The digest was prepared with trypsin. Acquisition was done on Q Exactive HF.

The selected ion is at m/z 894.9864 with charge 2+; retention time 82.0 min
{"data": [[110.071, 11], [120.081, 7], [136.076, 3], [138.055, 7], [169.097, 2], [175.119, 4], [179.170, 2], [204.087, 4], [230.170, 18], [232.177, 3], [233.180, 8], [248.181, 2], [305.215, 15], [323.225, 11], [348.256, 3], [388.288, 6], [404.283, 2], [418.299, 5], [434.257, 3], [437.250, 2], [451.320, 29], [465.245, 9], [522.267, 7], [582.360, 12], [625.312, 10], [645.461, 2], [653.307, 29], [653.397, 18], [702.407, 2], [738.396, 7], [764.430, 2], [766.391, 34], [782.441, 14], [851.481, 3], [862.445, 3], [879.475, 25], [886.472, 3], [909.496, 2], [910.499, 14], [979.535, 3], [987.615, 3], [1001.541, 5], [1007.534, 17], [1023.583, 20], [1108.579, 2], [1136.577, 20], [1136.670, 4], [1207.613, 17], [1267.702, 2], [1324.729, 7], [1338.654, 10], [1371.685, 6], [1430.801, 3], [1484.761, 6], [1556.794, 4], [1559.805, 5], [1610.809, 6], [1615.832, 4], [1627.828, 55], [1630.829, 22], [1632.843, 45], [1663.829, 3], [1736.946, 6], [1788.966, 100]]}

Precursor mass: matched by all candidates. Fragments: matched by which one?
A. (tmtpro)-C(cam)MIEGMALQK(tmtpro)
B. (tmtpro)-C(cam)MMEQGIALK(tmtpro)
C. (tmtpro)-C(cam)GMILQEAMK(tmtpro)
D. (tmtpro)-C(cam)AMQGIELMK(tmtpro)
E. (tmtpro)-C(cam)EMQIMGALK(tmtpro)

Answer: C

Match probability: 0.99
Peak identities: 305.215 whole tag; 437.250 a1; 451.320 y1; 465.245 b1; 522.267 b2; 582.360 y2; 625.312 a3; 653.307 b3; 653.397 y3; 738.396 a4; 764.430 y4-H2O; 766.391 b4; 782.441 y4; 851.481 a5; 879.475 b5; 886.472 p-NH3²⁺; 910.499 y5; 979.535 a6; 1007.534 b6; 1023.583 y6; 1108.579 a7; 1136.577 b7; 1136.670 y7; 1207.613 b8; 1267.702 y8; 1324.729 y9; 1338.654 b9; 1788.966 p